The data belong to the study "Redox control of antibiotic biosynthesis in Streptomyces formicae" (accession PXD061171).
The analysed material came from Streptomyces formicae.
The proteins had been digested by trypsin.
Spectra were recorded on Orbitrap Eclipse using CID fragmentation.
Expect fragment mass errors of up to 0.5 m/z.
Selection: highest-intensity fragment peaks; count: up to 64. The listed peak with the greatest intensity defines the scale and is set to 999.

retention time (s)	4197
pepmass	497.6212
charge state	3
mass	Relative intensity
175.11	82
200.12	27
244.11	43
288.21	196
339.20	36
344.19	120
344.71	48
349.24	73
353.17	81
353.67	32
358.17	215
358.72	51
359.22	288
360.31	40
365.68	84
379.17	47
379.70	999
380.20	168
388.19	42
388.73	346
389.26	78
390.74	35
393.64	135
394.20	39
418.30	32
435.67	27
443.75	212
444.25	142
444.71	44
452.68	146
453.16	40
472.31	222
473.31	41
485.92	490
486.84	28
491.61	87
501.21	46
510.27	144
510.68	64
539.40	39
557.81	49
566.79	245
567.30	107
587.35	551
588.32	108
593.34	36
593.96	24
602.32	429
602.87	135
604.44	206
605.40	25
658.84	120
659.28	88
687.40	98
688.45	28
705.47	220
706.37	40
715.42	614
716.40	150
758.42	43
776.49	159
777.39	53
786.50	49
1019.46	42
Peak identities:
ion	m/z
y1 +R	175.11
y2 +L	288.21
y3 +A	359.22
y4 +L	472.31
y5 +D	587.35
y6 +Q	715.42
y6^2	358.17
y7 +A	786.50
y7^2	393.64
b1 +[TMTpro]-L	418.30
b3 +GE	604.44
b4 +T	705.47
b4^2	353.17
b5 +A	776.49
b5^2	388.73
b6^2 +Q	452.68
b7 +D	1019.46
b7^2	510.27
b8^2 +L	566.79
b9^2 +A	602.32
b10^2 +L	658.84
y6-H2O^2	349.24
b4-H2O	687.40
b5-H2O	758.42
b5-H2O^2	379.70
b8-H2O^2	557.81
b9-H2O^2	593.34
prec-H2O^3	491.61
y3+i	360.31
y4+i	473.31
y5+i	588.32
b3+i	605.40
b4-H2O+i	688.45
b4+i	706.37
y6+i	716.40
b5+i	777.39
Interpretation: [TMTpro]-LGETAQDLALR
Est. probability: 0.99
Molecular formula: C58[13C]7H112N16[15N]2O21; Monoisotopic mass: 1489.8425 Da; Precursor mass error: -0.5 ppm; Matched intensity: 73%; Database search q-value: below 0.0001; Taxon: Streptomyces formicae; Observed mass: 1489.842 Da; Order not shown by the fragments: G2-E3